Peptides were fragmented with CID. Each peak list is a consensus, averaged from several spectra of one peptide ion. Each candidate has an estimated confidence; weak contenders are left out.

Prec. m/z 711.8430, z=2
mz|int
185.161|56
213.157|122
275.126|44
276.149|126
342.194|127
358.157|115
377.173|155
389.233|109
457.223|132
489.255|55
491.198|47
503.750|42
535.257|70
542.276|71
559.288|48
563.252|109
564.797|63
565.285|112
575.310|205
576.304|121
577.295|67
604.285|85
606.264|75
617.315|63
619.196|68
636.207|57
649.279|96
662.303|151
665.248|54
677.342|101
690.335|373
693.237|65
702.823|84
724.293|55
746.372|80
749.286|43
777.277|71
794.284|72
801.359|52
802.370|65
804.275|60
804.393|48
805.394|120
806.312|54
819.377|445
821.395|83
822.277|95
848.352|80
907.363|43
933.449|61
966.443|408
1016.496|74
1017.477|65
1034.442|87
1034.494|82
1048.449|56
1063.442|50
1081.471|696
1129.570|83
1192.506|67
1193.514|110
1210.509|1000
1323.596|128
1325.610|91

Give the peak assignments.
276.149 (y2); 389.233 (y3); 575.310 (y4); 690.335 (y5); 819.377 (y6); 966.443 (y7); 1081.471 (y8); 1210.509 (y9); 1323.596 (y10); 662.303 (y10²⁺); 213.157 (b2); 342.194 (b3); 457.223 (b4); 604.285 (b5); 848.352 (b7); 1034.442 (b8); 801.359 (y6-H2O); 1063.442 (y8-H2O); 1192.506 (y9-H2O); 185.161 (a2); 702.823 (prec-H2O²⁺); 358.157 (LED internal); 576.304 (y4 isotope)

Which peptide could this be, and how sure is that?
VLEDFEDWIEK (0.99)

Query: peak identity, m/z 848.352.
That's b7 at m/z 848.352, in other words the first 7 residues (VLEDFED), charge 1+.

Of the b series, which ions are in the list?
b2, b3, b4, b5, b7 and b8.

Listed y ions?
y2, y3, y4, y5, y6, y7, y8, y9 and y10.